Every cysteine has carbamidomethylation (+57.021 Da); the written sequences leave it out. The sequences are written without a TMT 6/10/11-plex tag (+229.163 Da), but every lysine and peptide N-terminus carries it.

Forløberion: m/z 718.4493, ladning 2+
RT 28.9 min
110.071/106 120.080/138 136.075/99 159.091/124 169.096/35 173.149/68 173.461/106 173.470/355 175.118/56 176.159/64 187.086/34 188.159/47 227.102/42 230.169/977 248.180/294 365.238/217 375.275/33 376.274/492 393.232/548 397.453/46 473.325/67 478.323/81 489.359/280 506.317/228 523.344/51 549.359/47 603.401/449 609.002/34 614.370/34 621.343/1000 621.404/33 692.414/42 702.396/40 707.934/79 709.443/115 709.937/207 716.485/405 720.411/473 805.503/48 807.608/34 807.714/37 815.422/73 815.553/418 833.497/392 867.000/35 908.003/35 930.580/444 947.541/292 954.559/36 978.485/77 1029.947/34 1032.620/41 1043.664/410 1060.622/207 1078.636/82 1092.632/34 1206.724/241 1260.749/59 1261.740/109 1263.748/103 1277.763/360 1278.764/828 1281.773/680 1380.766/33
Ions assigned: 376.274 y1 +K, 489.359 y2 +L, 603.401 y3 +N, 716.485 y4 +I, 815.553 y5 +V, 930.580 y6 +D, 1043.664 y7 +I, 393.232 b1 +Y, 506.317 b2 +I, 621.343 b3 +D, 720.411 b4 +V, 833.497 b5 +I, 947.541 b6 +N, 1060.622 b7 +L, 702.396 b4-H2O, 365.238 a1, 478.323 a2, 692.414 a4, 805.503 a5, 709.443 parent-H2O++, 709.937 parent-NH3++, 136.075 immonium Y, 230.169 whole tag
First choice: YIDVINLK - 0.99
Modified residues: only the fixed ones
Molecular formula: C62[13C]8H116N12[15N]2O17
Monoisotopic mass: 1434.8852 Da
Precursor mass error: -0.8 ppm
Share of listed intensity explained: 62%
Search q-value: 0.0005
Source protein: mRNA export factor GLE2 (GLE2, G0SEA3)
Organism: Chaetomium thermophilum
Observed mass: 1434.884 Da
Residues whose order the peaks leave open: none

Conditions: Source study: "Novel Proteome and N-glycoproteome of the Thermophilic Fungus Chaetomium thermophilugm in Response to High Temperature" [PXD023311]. Material from Thermochaetoides thermophila was analysed. The sample: strain: CGMCC 3.17990; material: mycelium; medium: CCM medium; time: 3 days growth; temperature: 30, 50 and 55 °C mixed in one TMT set; fraction: 16. Protease: trypsin. These are HCD spectra acquired on Q Exactive Plus.